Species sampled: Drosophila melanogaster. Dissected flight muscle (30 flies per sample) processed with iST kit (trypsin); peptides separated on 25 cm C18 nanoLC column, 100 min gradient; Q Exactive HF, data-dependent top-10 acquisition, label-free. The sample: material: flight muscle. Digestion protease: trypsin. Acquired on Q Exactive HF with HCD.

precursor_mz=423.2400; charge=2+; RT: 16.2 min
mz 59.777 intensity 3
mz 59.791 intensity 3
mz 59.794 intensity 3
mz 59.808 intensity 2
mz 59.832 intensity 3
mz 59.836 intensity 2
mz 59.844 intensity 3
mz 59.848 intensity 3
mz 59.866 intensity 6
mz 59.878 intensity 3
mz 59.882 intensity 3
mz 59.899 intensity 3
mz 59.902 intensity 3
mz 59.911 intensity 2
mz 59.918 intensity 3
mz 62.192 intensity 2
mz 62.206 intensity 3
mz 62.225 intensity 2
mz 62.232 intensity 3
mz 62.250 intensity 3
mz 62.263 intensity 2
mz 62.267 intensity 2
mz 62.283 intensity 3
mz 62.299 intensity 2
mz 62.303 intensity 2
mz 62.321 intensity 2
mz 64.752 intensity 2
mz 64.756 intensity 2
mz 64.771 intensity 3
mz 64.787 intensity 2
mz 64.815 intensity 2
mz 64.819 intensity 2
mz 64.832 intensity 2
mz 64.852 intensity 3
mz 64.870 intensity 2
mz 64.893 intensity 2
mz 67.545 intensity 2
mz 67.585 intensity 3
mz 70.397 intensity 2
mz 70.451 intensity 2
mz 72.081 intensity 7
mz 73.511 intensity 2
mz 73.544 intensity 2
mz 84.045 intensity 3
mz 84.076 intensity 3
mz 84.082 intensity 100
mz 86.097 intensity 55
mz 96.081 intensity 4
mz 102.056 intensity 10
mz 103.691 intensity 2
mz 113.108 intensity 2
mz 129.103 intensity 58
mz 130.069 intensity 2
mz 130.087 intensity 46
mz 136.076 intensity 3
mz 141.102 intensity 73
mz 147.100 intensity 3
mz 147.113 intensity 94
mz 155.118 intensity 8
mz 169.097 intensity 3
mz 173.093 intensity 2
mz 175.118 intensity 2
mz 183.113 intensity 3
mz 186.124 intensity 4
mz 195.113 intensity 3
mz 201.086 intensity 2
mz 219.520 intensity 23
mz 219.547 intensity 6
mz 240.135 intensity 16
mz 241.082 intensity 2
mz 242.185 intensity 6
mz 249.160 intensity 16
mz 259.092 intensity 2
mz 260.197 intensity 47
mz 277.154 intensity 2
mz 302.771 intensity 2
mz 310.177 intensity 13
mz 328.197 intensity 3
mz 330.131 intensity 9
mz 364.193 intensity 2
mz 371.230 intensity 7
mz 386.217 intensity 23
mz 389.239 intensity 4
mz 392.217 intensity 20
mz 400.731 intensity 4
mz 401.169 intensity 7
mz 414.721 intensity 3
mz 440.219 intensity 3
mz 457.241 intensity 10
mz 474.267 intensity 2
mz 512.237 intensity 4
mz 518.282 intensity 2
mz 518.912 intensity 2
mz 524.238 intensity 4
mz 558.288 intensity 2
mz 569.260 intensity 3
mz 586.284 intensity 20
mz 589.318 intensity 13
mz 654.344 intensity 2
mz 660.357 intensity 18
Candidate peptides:
1. K(+57.02)AAEELK (confidence 70%)
2. (+57.02)-KAAEELK (confidence 20%)
The site of the modification is ambiguous.
Assignments under the best match: 84.045 imm(E-H2O) | 84.082 imm(K-NH3) | 86.097 imm(L/I) | 102.056 imm(E) | 129.103 y1-H2O+ | 130.087 y1-NH3+ | 147.113 y1+ | 240.135 b2-NH3+ | 242.185 y2-H2O+ | 260.197 y2+ | 328.197 b3+ | 330.131 int(AEE) | 371.230 y3-H2O+ | 389.239 y3+ | 401.169 int(AAEE) | 440.219 b4-NH3+ | 457.241 b4+ | 518.282 y4+ | 558.288 a5+ | 569.260 b5-NH3+ | 586.284 b5+ | 589.318 y5+ | 660.357 y6+